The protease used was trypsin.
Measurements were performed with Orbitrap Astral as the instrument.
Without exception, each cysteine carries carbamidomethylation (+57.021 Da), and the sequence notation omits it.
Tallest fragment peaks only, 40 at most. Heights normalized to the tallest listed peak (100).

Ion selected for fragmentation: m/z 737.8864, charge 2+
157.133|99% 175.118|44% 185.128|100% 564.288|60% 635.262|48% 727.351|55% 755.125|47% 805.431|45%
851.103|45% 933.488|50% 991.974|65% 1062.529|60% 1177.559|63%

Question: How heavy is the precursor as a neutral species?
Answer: Neutral mass = 2 × (m/z − 1.00728) = 1473.758 Da.

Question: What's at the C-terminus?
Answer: Arginine, R.

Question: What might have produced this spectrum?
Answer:
1) ALLDEQQLNQFR [firm]

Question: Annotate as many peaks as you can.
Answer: 175.12: y1, 564.29: y4, 805.43: y6, 933.49: y7, 1062.53: y8, 1177.56: y9, 185.13: b2, 157.13: a2